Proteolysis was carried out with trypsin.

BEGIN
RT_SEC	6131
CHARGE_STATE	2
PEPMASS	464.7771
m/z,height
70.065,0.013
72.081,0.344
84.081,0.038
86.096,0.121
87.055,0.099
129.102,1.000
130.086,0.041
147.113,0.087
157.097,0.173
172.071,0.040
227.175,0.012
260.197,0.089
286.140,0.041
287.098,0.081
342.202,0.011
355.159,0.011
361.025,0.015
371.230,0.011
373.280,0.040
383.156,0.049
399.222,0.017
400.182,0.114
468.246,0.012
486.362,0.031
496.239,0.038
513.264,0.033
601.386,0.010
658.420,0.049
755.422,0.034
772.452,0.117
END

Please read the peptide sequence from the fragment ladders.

The precursor at m/z 464.7771 with charge 2+ has a neutral mass of 927.540 Da.

Stepping through the y ions from the C-terminus, beginning from water plus a proton (19.018):
y1 147.113: +128.095 = K
y2 260.197: +113.084 = L/I
y3 373.280: +113.083 = L/I
y4 486.362: +113.082 = L/I
y5 601.386: +115.024 = D
y6 658.420: +57.034 = G
y7 772.452: +114.032 = N
From: last y ion; to: whole peptide (MH+); difference: 156.09 = a gap that may be R, or G + V (this step gives no order)

Combined: [gap 156.09]NGDLLLK. These steps give only the mass of each gap. L stands for leucine or isoleucine, which have the same mass.

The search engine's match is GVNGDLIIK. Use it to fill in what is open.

- GV: calculated 156.090, observed 156.09
Calculated mass 927.539 Da; observed 927.540 Da.

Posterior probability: 99%
Peak annotations: y1 at 147.113, y2 at 260.197, y3 at 373.280, y4 at 486.362, y5 at 601.386, y6 at 658.420, y7 at 772.452, b2 at 157.097, y1-17 at 130.086, y7-17 at 755.422, a2 at 129.102, internal-NG at 172.071, internal-LI at 227.175, internal-GDL at 286.140, internal-NGD at 287.098, internal-DLI at 342.202, internal-GDLI at 399.222, internal-NGDL at 400.182, imm. V at 72.081, imm. K-17 at 84.081, imm. L/I at 86.096, imm. N at 87.055